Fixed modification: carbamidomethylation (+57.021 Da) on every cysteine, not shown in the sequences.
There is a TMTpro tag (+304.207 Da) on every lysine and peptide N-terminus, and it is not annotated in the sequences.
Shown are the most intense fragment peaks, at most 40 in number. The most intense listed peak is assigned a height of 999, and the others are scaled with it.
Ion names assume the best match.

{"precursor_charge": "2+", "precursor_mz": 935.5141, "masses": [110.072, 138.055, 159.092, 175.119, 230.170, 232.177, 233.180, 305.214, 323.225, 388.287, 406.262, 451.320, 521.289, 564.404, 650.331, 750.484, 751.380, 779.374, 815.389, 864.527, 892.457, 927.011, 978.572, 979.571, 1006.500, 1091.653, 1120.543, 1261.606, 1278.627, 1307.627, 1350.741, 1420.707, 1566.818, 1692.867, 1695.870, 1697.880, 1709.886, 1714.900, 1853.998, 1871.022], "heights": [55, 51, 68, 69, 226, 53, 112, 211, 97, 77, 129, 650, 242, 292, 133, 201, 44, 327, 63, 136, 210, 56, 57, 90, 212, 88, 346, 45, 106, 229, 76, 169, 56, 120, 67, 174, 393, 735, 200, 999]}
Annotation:
451.320,y1 +K
564.404,y2 +L
750.484,y3 +W
864.527,y4 +N
978.572,y5 +N
1091.653,y6 +L
406.262,b1 +T
521.289,b2 +D
650.331,b3 +E
779.374,b4 +E
892.457,b5 +L
1006.500,b6 +N
1120.543,b7 +N
751.380,a4
159.092,immonium W
305.214,cleaved tag
Suggested sequence: TDEELNNWLK (firm)
Elemental formula: C71[13C]14H134N16[15N]4O26; Monoisotopic mass: 1869.0129 Da; Error: +0.4 ppm; Share of listed intensity explained: 44%; Bond coverage: 9 of 9; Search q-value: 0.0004; Protein match: Ester hydrolase C11orf54 homolog (CUNH11orf54, A0A9F5IKX9); Species: Python bivittatus

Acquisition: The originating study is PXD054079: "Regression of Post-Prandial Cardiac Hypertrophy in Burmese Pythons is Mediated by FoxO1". Species of origin: Python bivittatus. Conditions of this sample: material: heart ventricle tissue; mixed: pooled feeding timepoints (TMT multiplex). The protein sample was treated with trypsin for digestion. For these measurements the instrument was Q Exactive HF-X. Fragment peaks have been charge-reduced to 1+ wherever their charge could be determined.